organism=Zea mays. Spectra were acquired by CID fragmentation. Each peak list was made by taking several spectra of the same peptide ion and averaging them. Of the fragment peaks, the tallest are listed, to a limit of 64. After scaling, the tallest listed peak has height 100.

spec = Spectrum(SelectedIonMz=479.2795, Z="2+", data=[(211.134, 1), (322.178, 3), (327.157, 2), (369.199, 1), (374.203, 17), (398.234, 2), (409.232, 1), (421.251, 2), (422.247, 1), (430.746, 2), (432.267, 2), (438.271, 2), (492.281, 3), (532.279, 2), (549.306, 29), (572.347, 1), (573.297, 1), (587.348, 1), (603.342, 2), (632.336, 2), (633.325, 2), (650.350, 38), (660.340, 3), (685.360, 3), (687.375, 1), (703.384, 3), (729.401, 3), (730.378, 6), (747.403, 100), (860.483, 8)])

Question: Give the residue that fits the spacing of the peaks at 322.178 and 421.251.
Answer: The spacing of 99.073 matches valine (V), whose residue mass is 99.068.

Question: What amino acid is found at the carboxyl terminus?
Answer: The residue is arginine (R).

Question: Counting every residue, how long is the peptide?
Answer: It contains 9 residues.

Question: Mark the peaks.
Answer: 322.178 = y2 +FR | 421.251 = y3 +V | 492.281 = y4 +A | 549.306 = y5 +G | 650.350 = y6 +T | 747.403 = y7 +P | 374.203 = y7++ | 860.483 = y8 +L | 430.746 = y8++ | 409.232 = b4 | 532.279 = y5-NH3 | 632.336 = y6-H2O | 633.325 = y6-NH3 | 729.401 = y7-H2O | 730.378 = y7-NH3 | 327.157 = PTGA internal | 573.297 = PTGAVF internal

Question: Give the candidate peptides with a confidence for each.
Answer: PLPTGAVFR
Confidence: 0.99
Other possibilities: none

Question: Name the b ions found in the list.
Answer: b4.

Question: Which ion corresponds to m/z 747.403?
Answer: m/z 747.403 = y7; the last 7 residues (PTGAVFR), charge 1+.

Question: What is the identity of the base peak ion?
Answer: What appears at m/z 747.403 is y7, namely the last 7 residues (PTGAVFR), charge 1+.

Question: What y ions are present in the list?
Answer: y2, y3, y4, y5, y6, y7 and y8.